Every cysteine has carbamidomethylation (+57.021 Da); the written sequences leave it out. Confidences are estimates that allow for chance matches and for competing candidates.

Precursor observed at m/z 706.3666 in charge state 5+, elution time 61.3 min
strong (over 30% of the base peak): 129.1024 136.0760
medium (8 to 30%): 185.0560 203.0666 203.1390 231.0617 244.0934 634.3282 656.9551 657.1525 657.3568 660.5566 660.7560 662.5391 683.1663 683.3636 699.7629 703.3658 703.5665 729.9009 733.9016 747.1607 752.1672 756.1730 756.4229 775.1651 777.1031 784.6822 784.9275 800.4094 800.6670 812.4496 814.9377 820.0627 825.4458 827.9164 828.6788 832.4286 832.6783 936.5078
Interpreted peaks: 203.1390 y2 +IA | 814.9377 y13++ | 683.3636 y28^5 | 231.0617 b2 +DD | 820.0627 b20+++ | 812.4496 y7-NH3 | 203.0666 a2 | 136.0760 immonium Y
Best hit: DDYNEAVKQHKDSKLKWDQEKIELQKQIA
Certainty: 0.60
Also possible: none in contention

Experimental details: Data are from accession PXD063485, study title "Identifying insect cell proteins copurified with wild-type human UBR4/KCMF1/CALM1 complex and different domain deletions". The sample under study is from Trichoplusia ni. Experimental condition: strain: High Five cells; material: purified recombinant human UBR4/KCMF1/CALM1 complex with copurified insect proteins; extract: HisTrap affinity and size-exclusion purification. Proteolysis was carried out with Asp-N. How were the spectra acquired? On Orbitrap Exploris 480, using HCD.